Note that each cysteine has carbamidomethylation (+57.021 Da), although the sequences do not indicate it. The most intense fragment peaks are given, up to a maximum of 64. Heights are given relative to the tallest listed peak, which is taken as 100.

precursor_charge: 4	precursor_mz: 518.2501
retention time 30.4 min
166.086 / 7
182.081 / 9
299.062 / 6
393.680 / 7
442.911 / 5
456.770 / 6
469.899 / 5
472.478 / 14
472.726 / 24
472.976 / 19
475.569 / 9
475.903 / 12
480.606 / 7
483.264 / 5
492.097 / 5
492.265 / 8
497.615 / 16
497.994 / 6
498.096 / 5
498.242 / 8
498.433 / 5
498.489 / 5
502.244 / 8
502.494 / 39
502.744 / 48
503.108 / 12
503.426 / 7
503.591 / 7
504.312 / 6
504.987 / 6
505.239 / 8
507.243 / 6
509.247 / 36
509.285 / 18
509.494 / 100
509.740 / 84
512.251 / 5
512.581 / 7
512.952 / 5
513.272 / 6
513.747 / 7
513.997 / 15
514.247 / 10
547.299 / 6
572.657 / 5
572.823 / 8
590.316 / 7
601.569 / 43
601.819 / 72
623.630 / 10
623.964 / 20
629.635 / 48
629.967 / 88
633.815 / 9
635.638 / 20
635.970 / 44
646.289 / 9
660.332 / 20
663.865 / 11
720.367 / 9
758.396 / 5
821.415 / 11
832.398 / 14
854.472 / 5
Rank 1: no confident match
Observed mass: 2068.971 Da

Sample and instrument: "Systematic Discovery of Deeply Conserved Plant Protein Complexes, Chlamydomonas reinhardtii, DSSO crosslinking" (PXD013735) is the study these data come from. The sample was prepared from Chlamydomonas reinhardtii. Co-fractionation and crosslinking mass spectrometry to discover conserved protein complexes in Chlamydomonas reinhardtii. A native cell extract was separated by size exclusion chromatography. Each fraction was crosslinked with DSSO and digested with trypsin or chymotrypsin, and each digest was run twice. Conditions of this sample: run type: fraction series; strain: UTEX 90; material: whole-cell native extract; treatment: DSSO crosslinking (0.5 mM, 1 hour); extract: size exclusion chromatography fraction of native extract; fraction: SEC fraction 16. Enzyme used for proteolysis: chymotrypsin. Spectra were acquired by CID fragmentation; the instrument was Orbitrap Fusion Lumos.